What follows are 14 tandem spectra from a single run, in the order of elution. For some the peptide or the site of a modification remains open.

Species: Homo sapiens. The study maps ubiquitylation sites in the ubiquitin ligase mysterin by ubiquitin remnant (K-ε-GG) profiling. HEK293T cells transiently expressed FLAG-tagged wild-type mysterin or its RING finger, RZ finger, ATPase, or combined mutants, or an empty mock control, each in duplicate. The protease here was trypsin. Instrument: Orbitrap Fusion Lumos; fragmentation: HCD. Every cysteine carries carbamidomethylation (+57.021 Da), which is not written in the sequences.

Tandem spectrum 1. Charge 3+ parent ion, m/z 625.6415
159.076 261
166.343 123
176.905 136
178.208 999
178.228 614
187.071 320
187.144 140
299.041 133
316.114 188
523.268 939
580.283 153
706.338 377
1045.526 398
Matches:
1. GEEVTLSNPK(gg)GSQEGTK (confidence 0.90)
Precursor mass error: +0.5 ppm
Backbone bonds with an ion: 5 of 16
Organism: Homo sapiens
Measured neutral mass: 1873.903 Da
Annotated peaks: 523.268 is y(9)^2, 1045.526 is y(9), 706.338 is y(7), 187.071 is b(2), 159.076 is a(2), 316.114 is b(3), 580.283 is y(10)^2

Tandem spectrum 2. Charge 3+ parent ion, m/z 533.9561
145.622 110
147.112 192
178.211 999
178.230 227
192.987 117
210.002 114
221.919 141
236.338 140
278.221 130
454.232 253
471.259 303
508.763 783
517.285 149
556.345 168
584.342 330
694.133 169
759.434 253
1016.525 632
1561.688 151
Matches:
1. KDNLIPCK(gg)EAGLK (confidence 0.90)
Precursor mass error: +0.9 ppm
Backbone bonds with an ion: 4 of 12
Organism: Homo sapiens
Measured neutral mass: 1598.846 Da
Annotated peaks: 508.763 is y(8)^2, 1016.525 is y(8), 584.342 is b(5), 471.259 is b(4), 759.434 is y(6), 454.232 is b(4)-NH3, 147.112 is y(1), 556.345 is a(5)

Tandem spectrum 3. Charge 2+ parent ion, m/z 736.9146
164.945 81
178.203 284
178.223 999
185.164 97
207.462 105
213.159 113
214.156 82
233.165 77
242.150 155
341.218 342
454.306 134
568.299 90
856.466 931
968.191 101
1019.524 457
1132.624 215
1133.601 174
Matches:
1. VLQLYPNNK(gg)AAK (confidence 0.85)
2. VLQLYPNNKAAK(gg) (confidence 0.05)
Positional isomers that this scan does not fully resolve.
Precursor mass error: -0.0 ppm
Backbone bonds with an ion: 4 of 11
Organism: Homo sapiens
Measured neutral mass: 1471.815 Da
Annotated peaks, assuming the first: 856.466 is y(7), 1019.524 is y(8), 341.218 is b(3), 1132.624 is y(9), 242.150 is internal LQ, 454.306 is b(4), 213.159 is b(2), 185.164 is a(2), 214.156 is internal LQ-CO

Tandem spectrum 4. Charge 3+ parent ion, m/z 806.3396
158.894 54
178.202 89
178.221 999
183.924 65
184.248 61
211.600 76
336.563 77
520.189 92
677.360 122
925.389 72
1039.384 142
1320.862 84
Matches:
1. SK(gg)FSLPCTEDVPTCGDSCDK (confidence 0.60)
Measured neutral mass: 2415.997 Da
Annotated peaks: 1039.384 is y(9), 677.360 is b(5), 520.189 is y(9)^2

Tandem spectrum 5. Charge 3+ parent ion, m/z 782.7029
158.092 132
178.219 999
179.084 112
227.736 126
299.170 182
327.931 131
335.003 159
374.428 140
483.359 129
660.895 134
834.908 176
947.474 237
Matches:
1. NALESYAFNM(ox)K(gg)SAVEDEGLK (confidence 0.60)
Measured neutral mass: 2345.087 Da
Annotated peaks: 947.474 is y(9), 299.170 is b(3), 834.908 is y(14)^2, 158.092 is a(2)

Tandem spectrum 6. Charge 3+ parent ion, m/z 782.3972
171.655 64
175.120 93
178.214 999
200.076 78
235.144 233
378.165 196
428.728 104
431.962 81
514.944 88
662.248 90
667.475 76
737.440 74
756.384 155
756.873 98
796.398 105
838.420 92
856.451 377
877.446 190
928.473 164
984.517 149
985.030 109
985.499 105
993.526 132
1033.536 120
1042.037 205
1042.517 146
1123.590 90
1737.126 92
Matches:
1. VYDLTK(gg)FLEEHPGGEEVLR (confidence 0.90)
Precursor mass error: -0.1 ppm
Backbone bonds with an ion: 7 of 18
Organism: Homo sapiens
Measured neutral mass: 2344.170 Da
Annotated peaks: 856.451 is y(8), 235.144 is a(2), 1042.037 is y(17)^2, 378.165 is b(3), 877.446 is y(14)^2, 756.384 is y(13)^2, 984.517 is y(16)^2, 993.526 is y(9), 428.728 is y(8)^2, 175.120 is y(1)

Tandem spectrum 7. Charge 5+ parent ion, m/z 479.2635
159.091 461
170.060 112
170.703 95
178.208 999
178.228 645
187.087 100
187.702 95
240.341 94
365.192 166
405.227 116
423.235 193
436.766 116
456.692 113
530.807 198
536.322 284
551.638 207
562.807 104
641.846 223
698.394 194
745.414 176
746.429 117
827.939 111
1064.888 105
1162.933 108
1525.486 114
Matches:
1. HTIALWQFLSAHK(gg)SEQLLR (confidence 0.90)
Precursor mass error: -0.0 ppm
Backbone bonds with an ion: 6 of 18
Organism: Homo sapiens
Measured neutral mass: 2391.281 Da
Annotated peaks: 159.091 is imm. W, 536.322 is b(5), 641.846 is y(10)^2, 698.394 is y(11)^2, 423.235 is b(4), 745.414 is y(6), 405.227 is b(4)-H2O, 562.807 is y(8)^2

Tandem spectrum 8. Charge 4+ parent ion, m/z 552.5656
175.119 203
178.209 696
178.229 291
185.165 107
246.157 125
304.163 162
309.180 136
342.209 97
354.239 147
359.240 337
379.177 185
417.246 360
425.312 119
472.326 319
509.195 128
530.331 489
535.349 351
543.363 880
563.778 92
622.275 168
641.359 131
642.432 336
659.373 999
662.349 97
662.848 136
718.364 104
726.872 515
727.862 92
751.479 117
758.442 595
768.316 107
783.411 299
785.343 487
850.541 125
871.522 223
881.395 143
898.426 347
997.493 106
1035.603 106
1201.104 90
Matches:
1. K(gg)GKLPIVNEDDELVAIIAR (confidence 0.65)
2. KGK(gg)LPIVNEDDELVAIIAR (confidence 0.30)
Positional isomers that this scan does not fully resolve.
Organism: Homo sapiens
Measured neutral mass: 2206.233 Da
Annotated peaks, assuming the first: 543.363 is y(5), 726.872 is b(12)^2, 359.240 is y(3), 642.432 is y(6), 472.326 is y(4), 783.411 is b(13)^2, 175.119 is y(1), 662.848 is b(11)^2 iso1, 850.541 is b(7), 246.157 is y(2), 751.479 is b(6), 718.364 is b(12)-NH3^2, 342.209 is y(3)-NH3, 662.349 is b(11)^2

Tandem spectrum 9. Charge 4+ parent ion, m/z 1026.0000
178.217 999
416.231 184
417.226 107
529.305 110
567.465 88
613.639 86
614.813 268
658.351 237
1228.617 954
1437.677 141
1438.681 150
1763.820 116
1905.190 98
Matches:
1. ACYLSINPQK(gg)DETLETEKAQYYLPDGSTIEIGPSR (confidence 0.30)
2. ACYLSINPQKDETLETEK(gg)AQYYLPDGSTIEIGPSR (confidence 0.30)
Positional isomers that this scan does not fully resolve.
Measured neutral mass: 4099.971 Da
Annotated peaks, assuming the first: 1228.617 is y(12), 614.813 is y(12)^2, 658.351 is y(6), 529.305 is y(5)

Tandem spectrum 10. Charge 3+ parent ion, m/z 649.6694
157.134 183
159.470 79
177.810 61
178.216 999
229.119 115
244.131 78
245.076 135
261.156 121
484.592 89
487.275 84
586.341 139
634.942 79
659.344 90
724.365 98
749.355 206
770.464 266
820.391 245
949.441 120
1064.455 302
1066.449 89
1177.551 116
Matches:
1. AIK(gg)MLVLDEADEMLNK (confidence 0.90)
Precursor mass error: +0.6 ppm
Backbone bonds with an ion: 6 of 15
Organism: Homo sapiens
Measured neutral mass: 1945.986 Da
Annotated peaks: 1064.455 is y(9), 770.464 is b(6), 820.391 is y(7), 749.355 is y(6), 157.134 is a(2), 586.341 is internal K(gg)MLV, 245.076 is internal DE, 261.156 is y(2), 949.441 is y(8), 1177.551 is y(10), 229.119 is internal LD, 487.275 is y(4)-H2O, 244.131 is y(2)-NH3

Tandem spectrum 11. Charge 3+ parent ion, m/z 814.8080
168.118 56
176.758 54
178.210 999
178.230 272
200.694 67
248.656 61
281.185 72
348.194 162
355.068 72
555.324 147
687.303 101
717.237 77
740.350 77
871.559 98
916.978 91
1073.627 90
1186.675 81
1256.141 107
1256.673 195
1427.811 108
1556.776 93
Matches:
1. ALYLGAK(gg)AIQLNSNSVQALLLK (confidence 0.60)
Measured neutral mass: 2441.402 Da
Annotated peaks: 348.194 is b(3), 1427.811 is y(13), 871.559 is y(8), 1186.675 is y(11)

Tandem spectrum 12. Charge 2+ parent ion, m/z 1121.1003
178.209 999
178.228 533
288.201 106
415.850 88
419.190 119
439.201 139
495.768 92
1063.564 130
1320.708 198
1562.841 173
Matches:
1. FGDFVLK(gg)SGLSSPIYIDLR (confidence 0.60)
Measured neutral mass: 2240.186 Da
Annotated peaks: 1320.708 is y(12), 1562.841 is b(14), 1063.564 is y(9), 419.190 is internal GDFV, 288.201 is y(2)

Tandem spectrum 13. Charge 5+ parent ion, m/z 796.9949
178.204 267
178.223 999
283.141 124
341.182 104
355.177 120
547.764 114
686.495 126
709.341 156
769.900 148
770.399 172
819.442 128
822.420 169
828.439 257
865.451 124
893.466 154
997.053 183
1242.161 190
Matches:
1. QAHLCVLASNCDEPMYVK(gg)LVEALCAEHQINLIK (confidence 0.90)
Precursor mass error: -0.9 ppm
Backbone bonds with an ion: 8 of 32
Organism: Homo sapiens
Measured neutral mass: 3979.938 Da
Annotated peaks: 828.439 is y(20)^3, 1242.161 is y(20)^2, 997.053 is y(16)^2, 770.399 is y(13)^2 iso1, 822.420 is b(7), 709.341 is b(6), 893.466 is b(8), 769.900 is y(13)^2, 819.442 is y(14)^2, 355.177 is b(6)^2, 547.764 is b(10)^2

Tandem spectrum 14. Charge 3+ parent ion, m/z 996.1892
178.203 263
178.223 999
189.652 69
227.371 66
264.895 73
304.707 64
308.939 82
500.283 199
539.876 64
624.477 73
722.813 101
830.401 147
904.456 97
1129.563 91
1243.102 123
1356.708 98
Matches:
1. YLPELLGNTGLLMK(gg)LSDLAQSDPEVR (confidence 0.60)
Measured neutral mass: 2985.546 Da
Annotated peaks: 500.283 is y(4), 830.401 is y(7), 1129.563 is y(10)